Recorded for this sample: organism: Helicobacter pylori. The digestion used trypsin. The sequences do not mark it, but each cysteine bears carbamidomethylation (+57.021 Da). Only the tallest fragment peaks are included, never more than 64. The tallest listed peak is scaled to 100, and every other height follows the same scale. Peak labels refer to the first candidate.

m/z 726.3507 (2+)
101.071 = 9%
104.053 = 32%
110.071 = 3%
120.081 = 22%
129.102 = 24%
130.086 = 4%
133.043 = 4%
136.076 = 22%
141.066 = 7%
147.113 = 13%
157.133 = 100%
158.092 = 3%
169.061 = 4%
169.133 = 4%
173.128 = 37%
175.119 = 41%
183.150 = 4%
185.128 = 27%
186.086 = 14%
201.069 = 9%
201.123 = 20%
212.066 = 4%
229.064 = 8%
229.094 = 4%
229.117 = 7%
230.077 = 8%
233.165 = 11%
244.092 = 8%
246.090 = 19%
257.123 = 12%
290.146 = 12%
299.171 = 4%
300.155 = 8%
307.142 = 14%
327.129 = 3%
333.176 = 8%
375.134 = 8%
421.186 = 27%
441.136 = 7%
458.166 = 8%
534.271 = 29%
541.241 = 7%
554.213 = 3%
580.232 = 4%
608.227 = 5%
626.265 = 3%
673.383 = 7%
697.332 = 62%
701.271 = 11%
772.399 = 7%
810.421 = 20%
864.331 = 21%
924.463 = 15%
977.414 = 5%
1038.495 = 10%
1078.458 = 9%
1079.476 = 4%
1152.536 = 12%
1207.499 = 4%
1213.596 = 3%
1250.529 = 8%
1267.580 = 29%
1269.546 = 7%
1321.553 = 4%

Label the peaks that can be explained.
157.133  a2
697.332  y5
175.119  y1
104.053  imm(M)
534.271  y4
1267.580  y10
421.186  y3
185.128  b2
136.076  imm(Y)
810.421  y6
201.123  internal-ID-CO
924.463  y7
290.146  y2
1152.536  y9
1038.495  y8
300.155  b3
458.166  internal-DNNN
230.077  internal-DN
229.117  internal-ID
229.094  internal-NN
158.092  y1-NH3

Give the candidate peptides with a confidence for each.
AIDNNNIYLMDR, confident, 99%
Probably mixed in: MNETLYCSFCK, 2+, precursor 726.80. Ions: y1 147.113, b2 246.090, y2 307.142, b3 375.134, y4 541.241, y5 701.271, y10 1321.553